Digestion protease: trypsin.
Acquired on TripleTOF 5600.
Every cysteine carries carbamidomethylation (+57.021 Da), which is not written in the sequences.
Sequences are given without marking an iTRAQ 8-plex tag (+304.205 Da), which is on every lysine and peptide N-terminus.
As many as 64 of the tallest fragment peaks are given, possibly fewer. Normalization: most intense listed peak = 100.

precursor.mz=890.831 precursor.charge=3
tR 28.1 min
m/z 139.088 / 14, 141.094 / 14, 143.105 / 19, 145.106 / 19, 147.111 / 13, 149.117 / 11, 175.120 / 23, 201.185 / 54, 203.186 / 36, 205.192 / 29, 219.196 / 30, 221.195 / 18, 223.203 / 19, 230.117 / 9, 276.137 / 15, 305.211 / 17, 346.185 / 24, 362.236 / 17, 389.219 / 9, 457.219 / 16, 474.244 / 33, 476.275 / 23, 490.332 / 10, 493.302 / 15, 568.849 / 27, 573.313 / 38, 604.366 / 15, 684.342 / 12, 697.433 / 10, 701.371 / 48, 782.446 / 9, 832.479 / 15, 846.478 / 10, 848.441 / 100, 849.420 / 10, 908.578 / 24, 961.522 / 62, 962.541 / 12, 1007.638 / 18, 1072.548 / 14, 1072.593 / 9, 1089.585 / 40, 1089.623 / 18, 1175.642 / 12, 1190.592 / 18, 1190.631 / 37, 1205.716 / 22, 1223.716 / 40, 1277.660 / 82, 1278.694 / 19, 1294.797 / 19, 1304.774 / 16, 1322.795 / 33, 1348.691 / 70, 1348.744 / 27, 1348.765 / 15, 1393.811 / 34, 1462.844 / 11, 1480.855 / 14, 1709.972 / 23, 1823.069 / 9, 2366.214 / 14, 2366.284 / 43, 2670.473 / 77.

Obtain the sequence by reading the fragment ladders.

The 3+ precursor at m/z 890.831 corresponds to a neutral mass of 2669.471 Da.

y series, C-terminal residue first, counted from water plus a proton (19.018):
y1 175.120: +156.102 = R
y3 346.185: +171.065 = possibly G + N
y4 474.244: +128.059 = Q
y5 573.313: +99.069 = V
y6 701.371: +128.058 = Q
y7 848.441: +147.070 = F
y8 961.522: +113.081 = L/I
y9 1089.585: +128.063 = Q
y10 1190.631: +101.046 = T
y11 1277.660: +87.029 = S
y12 1348.691: +71.031 = A
The last y ion falls 1321.79 short of MH+, which corresponds to unidentified residues

The b ladder begins at 1.007 (a proton) and is read from the N-terminus:
b1 362.236: +361.229 = G with the terminal +304.21
b2 476.275: +114.039 = N
b3 908.578: +432.303 = K(+304.21)
b4 1007.638: +99.060 = V
b6 1223.716: +216.078 = possibly D + T, or E + S
b7 1322.795: +99.079 = V
b9 1480.855: +158.060 = possibly A + S, or G + T
b11 1709.972: +229.117 = possibly Q + T
b12 1823.069: +113.097 = L/I

These steps get as far as GNKV{216.078}VASTQLFQVQ{171.065}R, leaving the gaps open. Each L may be isoleucine.

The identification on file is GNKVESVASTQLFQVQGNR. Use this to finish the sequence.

216.078: ES, 216.075 by calculation
171.065: GN, 171.064 by calculation
Total: 2669.471 Da calculated, 2669.471 Da from the precursor.

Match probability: 99%
Matched peaks:
- 848.441: y7+
- 1277.660: y11+
- 2670.473: prec+
- 1348.691: y12+
- 961.522: y8+
- 701.371: y6+
- 1089.585: y9+
- 1223.716: b6+
- 573.313: y5+
- 1190.631: y10+
- 1393.811: b8+
- 1322.795: b7+
- 474.244: y4+
- 568.849: b5++
- 908.578: b3+
- 346.185: y3+
- 1709.972: b11+
- 476.275: b2+
- 175.120: y1+
- 1205.716: b6-H2O+
- 1294.797: a7+
- 1007.638: b4+
- 362.236: b1+
- 305.211: cleaved tag
- 1304.774: b7-H2O+
- 457.219: y4-NH3+
- 276.137: internal FQ
- 1072.548: y9-NH3+
- 1480.855: b9+
- 684.342: y6-NH3+
- 1462.844: b9-H2O+
- 846.478: b11-H2O++
- 389.219: internal QLF
- 782.446: b10-H2O++
- 1823.069: b12+